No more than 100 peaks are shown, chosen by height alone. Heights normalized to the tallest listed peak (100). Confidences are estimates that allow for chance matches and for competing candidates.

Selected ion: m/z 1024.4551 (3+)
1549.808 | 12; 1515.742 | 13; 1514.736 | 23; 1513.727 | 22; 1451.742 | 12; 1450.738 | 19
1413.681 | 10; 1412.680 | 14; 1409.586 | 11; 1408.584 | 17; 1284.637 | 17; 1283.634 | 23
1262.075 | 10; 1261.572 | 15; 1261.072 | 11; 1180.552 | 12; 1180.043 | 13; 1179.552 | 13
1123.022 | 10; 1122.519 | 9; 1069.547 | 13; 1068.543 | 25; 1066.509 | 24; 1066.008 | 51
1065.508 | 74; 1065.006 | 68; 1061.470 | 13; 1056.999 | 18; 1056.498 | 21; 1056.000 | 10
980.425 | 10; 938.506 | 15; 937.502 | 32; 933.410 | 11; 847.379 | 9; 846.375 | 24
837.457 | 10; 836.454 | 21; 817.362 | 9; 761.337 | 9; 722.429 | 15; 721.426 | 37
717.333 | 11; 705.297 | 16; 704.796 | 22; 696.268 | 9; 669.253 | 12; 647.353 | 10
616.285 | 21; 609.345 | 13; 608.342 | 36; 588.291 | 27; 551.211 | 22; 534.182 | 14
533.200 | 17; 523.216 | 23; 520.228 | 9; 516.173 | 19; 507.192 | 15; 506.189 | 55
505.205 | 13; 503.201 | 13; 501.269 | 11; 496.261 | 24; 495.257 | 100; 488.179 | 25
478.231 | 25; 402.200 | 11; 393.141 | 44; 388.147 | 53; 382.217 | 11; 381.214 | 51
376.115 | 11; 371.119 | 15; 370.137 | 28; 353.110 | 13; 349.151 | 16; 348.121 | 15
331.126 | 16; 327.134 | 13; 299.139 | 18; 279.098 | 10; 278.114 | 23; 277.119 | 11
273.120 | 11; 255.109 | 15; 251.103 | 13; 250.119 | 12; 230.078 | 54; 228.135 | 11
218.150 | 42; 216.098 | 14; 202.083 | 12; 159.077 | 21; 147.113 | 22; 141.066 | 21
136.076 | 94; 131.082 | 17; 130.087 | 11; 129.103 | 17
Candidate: GTNDYYNDPNGN(-17.03)HLTESQMTDLINYAK (35%); else GTNDYYNDPN(-17.03)GNHLTESQMTDLINYAK (35%); else another sequence or form (30%)
The doubt is over which residue is modified.
Precursor neutral mass: 3070.343 Da
Fragment annotation (best match): 129.103 y1-H2O | 130.087 y1-NH3 | 131.082 a2 | 136.076 imm Y | 141.066 b2-H2O | 147.113 y1 | 159.077 b2 | 202.083 ND-CO internal | 216.098 TN internal | 218.150 y2 | 228.135 IN internal | 230.078 ND internal | 250.119 YN-CO internal | 251.103 DY-CO internal | 255.109 b3-H2O | 273.120 b3 | 278.114 YN internal | 279.098 DY internal | 299.139 YY-CO internal | 327.134 YY internal | 331.126 TND internal | 348.121 MTD internal | 349.151 NYA internal | 370.137 b4-H2O | 371.119 b4-NH3 | 381.214 y3 | 382.217 y3 isotope | 388.147 b4 | 393.141 NDY internal | 478.231 y4-NH3 | 495.257 y4 | 496.261 y4 isotope | 503.201 PNGN(-17.03)H internal | 523.216 a5 | 533.200 b5-H2O | 534.182 b5-NH3 | 551.211 b5 | 608.342 y5 | 609.345 y5 isotope | 616.285 PNGN(-17.03)HL internal | 696.268 b6-H2O | 721.426 y6 | 722.429 y6 isotope | 836.454 y7 | 837.457 y7 isotope | 937.502 y8 | 938.506 y8 isotope | 1056.000 y19-H2O++ | 1056.498 y19-NH3++ | 1056.999 y19-NH3++ isotope | 1065.006 y19++ | 1065.508 y19++ isotope | 1066.008 y19++ 2nd isotope | 1066.509 y19++ 3rd isotope | 1068.543 y9 | 1069.547 y9 isotope | 1122.519 y20++ | 1123.022 y20++ isotope | 1261.072 y22++ | 1261.572 y22++ isotope | 1262.075 y22++ 2nd isotope | 1283.634 y11 | 1284.637 y11 isotope | 1412.680 y12 | 1413.681 y12 isotope | 1513.727 y13 | 1514.736 y13 isotope | 1515.742 y13 2nd isotope

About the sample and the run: Digest: trypsin. Instrument and fragmentation method: Orbitrap Fusion Lumos, HCD.